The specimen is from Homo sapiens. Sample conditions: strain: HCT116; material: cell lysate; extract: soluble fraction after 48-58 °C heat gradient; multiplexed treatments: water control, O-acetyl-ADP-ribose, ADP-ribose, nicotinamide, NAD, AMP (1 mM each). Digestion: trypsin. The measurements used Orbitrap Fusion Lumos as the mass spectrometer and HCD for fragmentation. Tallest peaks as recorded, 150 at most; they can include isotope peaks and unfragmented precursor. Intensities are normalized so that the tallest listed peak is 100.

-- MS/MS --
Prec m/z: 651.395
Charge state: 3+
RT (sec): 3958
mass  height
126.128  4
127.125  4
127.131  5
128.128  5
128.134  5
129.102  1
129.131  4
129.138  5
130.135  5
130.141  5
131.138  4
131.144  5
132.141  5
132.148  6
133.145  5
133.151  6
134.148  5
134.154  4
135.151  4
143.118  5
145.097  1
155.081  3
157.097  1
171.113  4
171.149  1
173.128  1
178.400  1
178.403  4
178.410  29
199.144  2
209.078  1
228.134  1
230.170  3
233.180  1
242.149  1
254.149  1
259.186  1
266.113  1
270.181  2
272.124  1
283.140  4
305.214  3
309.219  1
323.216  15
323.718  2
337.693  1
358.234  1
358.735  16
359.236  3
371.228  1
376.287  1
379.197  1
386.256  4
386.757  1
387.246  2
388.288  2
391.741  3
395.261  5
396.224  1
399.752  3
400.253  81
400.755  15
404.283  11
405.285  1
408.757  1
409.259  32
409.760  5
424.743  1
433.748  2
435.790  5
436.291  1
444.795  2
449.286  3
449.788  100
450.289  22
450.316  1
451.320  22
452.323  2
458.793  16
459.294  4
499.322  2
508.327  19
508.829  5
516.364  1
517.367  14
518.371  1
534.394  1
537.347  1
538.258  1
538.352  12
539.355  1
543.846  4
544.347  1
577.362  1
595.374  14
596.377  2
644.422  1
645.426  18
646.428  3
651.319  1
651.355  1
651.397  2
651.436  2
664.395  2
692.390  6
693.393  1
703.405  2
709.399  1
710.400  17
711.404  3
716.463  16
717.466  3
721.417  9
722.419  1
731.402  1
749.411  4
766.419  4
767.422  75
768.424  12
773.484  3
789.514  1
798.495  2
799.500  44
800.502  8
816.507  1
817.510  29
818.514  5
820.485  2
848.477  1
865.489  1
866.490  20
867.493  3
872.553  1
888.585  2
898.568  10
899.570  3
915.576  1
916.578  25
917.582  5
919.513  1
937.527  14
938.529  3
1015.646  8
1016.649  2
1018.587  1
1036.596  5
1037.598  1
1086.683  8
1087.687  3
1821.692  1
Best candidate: [TMTpro]-VLQATVVAVGS[Formyl]GSK[TMTpro], 90%
Modifications: a TMTpro tag on the N-terminus, formylation on S11 and a TMTpro tag on K14; Taxon: Homo sapiens
Peak identities:
ion	m/z
reporter	126.128
reporter	127.125
reporter	127.131
reporter	128.128
reporter	128.134
internal-VG-CO	129.102
reporter	129.131
reporter	129.138
reporter	130.135
reporter	130.141
reporter	131.138
reporter	131.144
reporter	132.141
reporter	132.148
reporter	133.145
reporter	133.151
reporter	134.148
reporter	134.154
reporter	135.151
internal-VA-CO	143.118
internal-VG	157.097
internal-VA	171.113
internal-VV-CO	171.149
internal-VV	199.144
internal-AVG	228.134
internal-LQ	242.149
internal-VVA	270.181
internal-VGS[Formyl]	272.124
tag ion	305.214
internal-ATVV	371.228
a_1	376.287
b_1	404.283
b_1 13C	405.285
y_6-H2O++	424.743
y_6++	433.748
y_1	451.320
y_1 13C	452.323
b_2	517.367
b_2 13C	518.371
y_2	538.352
y_2 13C	539.355
y_3-H2O	577.362
y_3	595.374
y_3 13C	596.377
b_3	645.426
b_3 13C	646.428
prec+++	651.397
y_4-H2O	692.390
y_4-H2O 13C	693.393
y_12-H2O++	709.399
y_4	710.400
y_4 13C	711.404
b_4	716.463
b_4 13C	717.466
y_5-H2O	749.411
y_5	767.422
y_5 13C	768.424
a_5	789.514
b_5-H2O	799.500
b_5-H2O 13C	800.502
b_5	817.510
b_5 13C	818.514
y_6-H2O	848.477
y_6	866.490
y_6 13C	867.493
a_6	888.585
b_6-H2O	898.568
b_6-H2O 13C	899.570
b_6	916.578
b_6 13C	917.582
y_7-H2O	919.513
y_7	937.527
y_7 13C	938.529
b_7	1015.646
b_7 13C	1016.649
y_8-H2O	1018.587
y_8	1036.596
y_8 13C	1037.598
b_8	1086.683
b_8 13C	1087.687